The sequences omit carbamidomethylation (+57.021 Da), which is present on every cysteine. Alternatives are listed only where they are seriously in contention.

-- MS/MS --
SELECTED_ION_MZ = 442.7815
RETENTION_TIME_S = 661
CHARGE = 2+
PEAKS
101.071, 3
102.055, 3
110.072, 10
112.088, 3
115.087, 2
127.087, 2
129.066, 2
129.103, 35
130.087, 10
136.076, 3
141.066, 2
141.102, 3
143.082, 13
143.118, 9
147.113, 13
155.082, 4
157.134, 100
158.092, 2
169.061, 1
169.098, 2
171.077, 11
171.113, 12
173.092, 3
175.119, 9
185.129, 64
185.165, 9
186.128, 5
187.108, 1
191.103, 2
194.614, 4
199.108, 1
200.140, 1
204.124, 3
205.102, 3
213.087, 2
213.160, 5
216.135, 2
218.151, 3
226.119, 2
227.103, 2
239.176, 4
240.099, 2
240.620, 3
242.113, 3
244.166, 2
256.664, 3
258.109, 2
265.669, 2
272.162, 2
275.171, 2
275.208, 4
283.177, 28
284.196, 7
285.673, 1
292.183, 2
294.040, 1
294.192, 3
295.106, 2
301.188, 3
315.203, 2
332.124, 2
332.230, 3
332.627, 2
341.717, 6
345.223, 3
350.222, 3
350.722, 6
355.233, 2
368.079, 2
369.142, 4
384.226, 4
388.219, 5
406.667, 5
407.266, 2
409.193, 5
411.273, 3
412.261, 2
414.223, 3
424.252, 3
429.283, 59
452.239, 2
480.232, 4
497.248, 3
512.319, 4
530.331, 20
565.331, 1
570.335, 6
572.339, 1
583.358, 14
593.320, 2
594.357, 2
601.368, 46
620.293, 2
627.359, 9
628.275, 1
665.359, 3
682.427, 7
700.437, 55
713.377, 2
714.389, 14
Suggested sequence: ALVATPGKK (0.99)
PTMs: none | Elemental formula: C40H73N11O11 | Monoisotopic mass: 883.5491 Da | Precursor mass error: -0.7 ppm | Matched intensity: 72% | Order not fixed by the main ion series: none
Ion assignments:
| m/z | ion |
|---|---|
| 127.087 | internal PG-CO |
| 129.103 | y1-H2O |
| 130.087 | y1-NH3 |
| 143.118 | internal VA-CO |
| 147.113 | y1 |
| 155.082 | internal PG |
| 157.134 | a2 |
| 171.113 | internal VA |
| 173.092 | internal AT |
| 185.129 | b2 |
| 185.165 | internal LV-CO |
| 199.108 | internal TP |
| 213.160 | internal LV |
| 256.664 | y5-H2O 2+ |
| 265.669 | y5 2+ |
| 272.162 | internal VAT |
| 275.208 | y2 |
| 283.177 | internal PGK |
| 284.196 | b3 |
| 292.183 | y6-H2O 2+ |
| 301.188 | y6 2+ |
| 315.203 | y3-NH3 |
| 332.230 | y3 |
| 341.717 | y7-H2O 2+ |
| 350.722 | y7 2+ |
| 355.233 | b4 |
| 384.226 | internal TPGK |
| 407.266 | y8 2+ |
| 411.273 | y4-H2O |
| 412.261 | y4-NH3 |
| 429.283 | y4 |
| 512.319 | y5-H2O |
| 530.331 | y5 |
| 583.358 | y6-H2O |
| 601.368 | y6 |
| 682.427 | y7-H2O |
| 700.437 | y7 |

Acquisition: Species listed for the study: Homo sapiens and Mus musculus. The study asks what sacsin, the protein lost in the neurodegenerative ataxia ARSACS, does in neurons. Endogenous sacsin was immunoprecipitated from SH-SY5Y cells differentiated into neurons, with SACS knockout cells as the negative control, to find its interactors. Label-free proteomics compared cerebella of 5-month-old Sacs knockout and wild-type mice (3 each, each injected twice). Recorded for this sample: strain: SH-SY5Y; material: SH-SY5Y cells differentiated into neurons; genotype: wild type; treatment: anti-sacsin immunoprecipitation; extract: sacsin immunoprecipitation eluate; method: Q Exactive HF. The digesting enzyme was trypsin. The peptide ions were fragmented by HCD.